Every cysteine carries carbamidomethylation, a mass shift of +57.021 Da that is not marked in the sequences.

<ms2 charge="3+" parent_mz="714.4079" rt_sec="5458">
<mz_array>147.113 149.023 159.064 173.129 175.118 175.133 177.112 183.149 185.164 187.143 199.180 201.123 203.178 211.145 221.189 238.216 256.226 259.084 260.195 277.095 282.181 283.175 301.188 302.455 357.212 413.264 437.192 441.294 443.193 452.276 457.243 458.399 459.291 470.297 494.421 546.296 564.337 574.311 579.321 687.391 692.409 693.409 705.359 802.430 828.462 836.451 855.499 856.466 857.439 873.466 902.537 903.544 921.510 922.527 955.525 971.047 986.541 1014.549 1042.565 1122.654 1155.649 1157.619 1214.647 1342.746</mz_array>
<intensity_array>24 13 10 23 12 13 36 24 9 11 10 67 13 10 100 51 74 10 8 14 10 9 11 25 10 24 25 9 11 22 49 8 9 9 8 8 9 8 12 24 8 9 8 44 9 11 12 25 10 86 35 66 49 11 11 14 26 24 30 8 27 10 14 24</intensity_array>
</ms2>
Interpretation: LSVGIETVKDLIADLDQALK
Confidence in the match: 99%
Modified residues: none | Molecular formula: C95H165N23O32 | Mass error: +1.3 ppm | Bonds covered: 16 of 19 | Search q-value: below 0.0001 | Protein: cystathionine gamma-lyase (100116486, A0A7M7G3L7) | Observed mass: 2140.202 Da
Explained peaks: 873.466 -> y8+, 201.123 -> b2+, 921.510 -> y17++, 802.430 -> y7+, 1042.565 -> b10+, 1155.649 -> b11+, 986.541 -> y9+, 1014.549 -> y19++, 1342.746 -> y12+, 147.113 -> y1+, 687.391 -> y6+, 173.129 -> a2+, 452.276 -> b5-H2O+, 971.047 -> y18++, 1214.647 -> y11+, 836.451 -> y15++, 357.212 -> b4+, 282.181 -> b3-H2O+, 470.297 -> b5+, 459.291 -> y4+, 574.311 -> y5+, 260.195 -> y2+

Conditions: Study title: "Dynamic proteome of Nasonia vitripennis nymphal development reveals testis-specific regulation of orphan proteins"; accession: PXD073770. The sample was obtained from Nasonia vitripennis. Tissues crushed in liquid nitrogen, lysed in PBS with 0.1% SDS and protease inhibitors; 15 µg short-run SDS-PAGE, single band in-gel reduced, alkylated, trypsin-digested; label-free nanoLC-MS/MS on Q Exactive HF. Proteolytic enzyme: trypsin. What were the spectra measured on? Q Exactive HF.